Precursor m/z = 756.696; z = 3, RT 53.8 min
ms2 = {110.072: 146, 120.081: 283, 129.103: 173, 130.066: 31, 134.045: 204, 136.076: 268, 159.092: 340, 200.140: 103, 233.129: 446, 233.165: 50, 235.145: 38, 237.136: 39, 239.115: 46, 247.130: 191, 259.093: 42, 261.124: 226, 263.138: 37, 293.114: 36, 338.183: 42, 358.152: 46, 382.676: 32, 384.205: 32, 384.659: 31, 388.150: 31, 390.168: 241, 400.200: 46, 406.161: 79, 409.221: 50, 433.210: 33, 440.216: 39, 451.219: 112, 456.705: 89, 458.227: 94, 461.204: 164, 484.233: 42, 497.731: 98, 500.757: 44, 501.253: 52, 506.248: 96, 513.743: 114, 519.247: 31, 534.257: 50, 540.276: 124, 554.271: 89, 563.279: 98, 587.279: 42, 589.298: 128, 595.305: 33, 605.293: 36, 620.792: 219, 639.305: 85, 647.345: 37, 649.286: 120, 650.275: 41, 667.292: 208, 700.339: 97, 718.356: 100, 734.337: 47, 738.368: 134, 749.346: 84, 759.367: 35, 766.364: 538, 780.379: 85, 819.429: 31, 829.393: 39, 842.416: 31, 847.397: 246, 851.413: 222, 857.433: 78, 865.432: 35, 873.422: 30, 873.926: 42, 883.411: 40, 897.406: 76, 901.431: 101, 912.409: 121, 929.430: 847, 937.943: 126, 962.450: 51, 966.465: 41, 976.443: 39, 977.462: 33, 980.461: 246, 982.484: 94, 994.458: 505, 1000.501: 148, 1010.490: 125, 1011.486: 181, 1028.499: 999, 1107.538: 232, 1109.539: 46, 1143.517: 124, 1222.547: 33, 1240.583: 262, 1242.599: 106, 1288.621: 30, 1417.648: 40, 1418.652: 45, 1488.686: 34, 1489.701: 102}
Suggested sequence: GNWATHVYVPYEAKEEFLD (0.99)
Mods: none; Molecular formula: C106H146N24O32; Share of listed intensity explained: 75%; Protein match: U6 snRNA phosphodiesterase 1 (USB1, Q9BQ65); Neutral mass: 2267.066 Da
Assignments: 110.072: immonium H | 120.081: immonium F | 134.045: y(1) | 136.076: immonium Y | 159.092: immonium W | 200.140: int(AK) | 233.129: int(PY-CO) | 235.145: int(VY-CO) | 237.136: int(HV) | 239.115: int(TH) | 247.130: y(2) | 259.093: int(EE) | 261.124: int(PY) | 263.138: int(VY) | 293.114: int(YE) | 338.183: int(THV) | 358.152: b(3) | 388.150: int(EEF-H2O) | 390.168: int(PYE) | 400.200: int(HVY) | 406.161: int(EEF) | 409.221: int(ATHV) | 456.705: b(8)-NH3++ | 458.227: int(EAKE) | 461.204: int(PYEA) | 519.247: int(EEFL) | 534.257: int(KEEF) | 554.271: b(10)-H2O++ | 563.279: b(10)++ | 589.298: int(PYEAK) | 620.792: y(10)++ | 639.305: a(6) | 649.286: b(6)-H2O | 650.275: b(6)-NH3 | 667.292: b(6) | 738.368: a(7) | 749.346: b(7)-NH3 | 766.364: b(7) | 780.379: y(6) | 851.413: y(7) | 873.422: b(15)++ | 873.926: b(15)++ M+1 | 901.431: a(8) | 912.409: b(8)-NH3 | 929.430: b(8) | 937.943: b(16)++ | 962.450: y(8)-H2O | 980.461: y(8) | 1000.501: a(9) | 1010.490: b(9)-H2O | 1011.486: b(17)++ | 1028.499: b(9) | 1107.538: b(10)-H2O | 1143.517: y(9) | 1240.583: y(10) | 1288.621: b(11) | 1417.648: b(12) | 1418.652: b(12) M+1 | 1488.686: b(13)

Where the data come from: Material from Homo sapiens was analysed. Note that fragmentation was by HCD.